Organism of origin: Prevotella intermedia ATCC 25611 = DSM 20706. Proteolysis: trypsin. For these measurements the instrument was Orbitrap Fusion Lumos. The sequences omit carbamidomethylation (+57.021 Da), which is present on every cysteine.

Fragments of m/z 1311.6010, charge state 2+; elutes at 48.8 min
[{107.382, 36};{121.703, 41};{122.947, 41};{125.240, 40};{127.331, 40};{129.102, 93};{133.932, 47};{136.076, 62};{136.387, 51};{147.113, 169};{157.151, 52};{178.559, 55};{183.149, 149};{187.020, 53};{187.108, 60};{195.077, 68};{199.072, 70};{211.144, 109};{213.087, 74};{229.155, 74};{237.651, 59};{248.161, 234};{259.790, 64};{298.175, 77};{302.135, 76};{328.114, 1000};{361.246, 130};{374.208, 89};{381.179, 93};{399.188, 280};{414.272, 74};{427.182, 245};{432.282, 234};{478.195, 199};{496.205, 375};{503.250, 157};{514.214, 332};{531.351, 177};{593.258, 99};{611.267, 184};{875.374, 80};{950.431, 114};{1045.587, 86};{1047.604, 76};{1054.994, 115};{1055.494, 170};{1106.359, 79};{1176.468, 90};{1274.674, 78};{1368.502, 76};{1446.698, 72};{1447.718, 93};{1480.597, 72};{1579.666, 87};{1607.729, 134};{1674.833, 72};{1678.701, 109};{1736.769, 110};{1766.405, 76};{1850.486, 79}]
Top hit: [Delta:H(2)C(2)]-EGDVSPLYECGDNDHFMVVALTK (fairly confident, 90%)
Modifications: an acetaldehyde adduct on the N-terminus
Precursor error: +3.7 ppm
Backbone bonds with an ion: 12 of 22
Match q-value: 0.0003
Observed mass: 2621.187 Da
Marked peaks:
[{107.382, 36} = unassigned;{121.703, 41} = unassigned;{122.947, 41} = unassigned;{125.240, 40} = unassigned;{127.331, 40} = unassigned;{129.102, 93} = y1-H2O;{133.932, 47} = unassigned;{136.076, 62} = immonium Y;{136.387, 51} = unassigned;{147.113, 169} = y1;{157.151, 52} = unassigned;{178.559, 55} = unassigned;{183.149, 149} = int. PL-CO;{187.020, 53} = unassigned;{187.108, 60} = int. VS;{195.077, 68} = b2-H2O;{199.072, 70} = unassigned;{211.144, 109} = int. PL;{213.087, 74} = b2;{229.155, 74} = unassigned;{237.651, 59} = unassigned;{248.161, 234} = y2;{259.790, 64} = unassigned;{298.175, 77} = int. SPL;{302.135, 76} = int. DVS;{328.114, 1000} = b3;{361.246, 130} = y3;{374.208, 89} = int. PLY;{381.179, 93} = unassigned;{399.188, 280} = a4;{414.272, 74} = y4-H2O;{427.182, 245} = b4;{432.282, 234} = y4;{478.195, 199} = unassigned;{496.205, 375} = b5-H2O;{503.250, 157} = int. PLYE;{514.214, 332} = b5;{531.351, 177} = y5;{593.258, 99} = b6-H2O;{611.267, 184} = b6;{875.374, 80} = unassigned;{950.431, 114} = unassigned;{1045.587, 86} = y9;{1047.604, 76} = unassigned;{1054.994, 115} = y18++;{1055.494, 170} = y18++ M+1;{1106.359, 79} = unassigned;{1176.468, 90} = unassigned;{1274.674, 78} = unassigned;{1368.502, 76} = unassigned;{1446.698, 72} = y13;{1447.718, 93} = unassigned;{1480.597, 72} = unassigned;{1579.666, 87} = unassigned;{1607.729, 134} = unassigned;{1674.833, 72} = unassigned;{1678.701, 109} = unassigned;{1736.769, 110} = unassigned;{1766.405, 76} = unassigned;{1850.486, 79} = unassigned]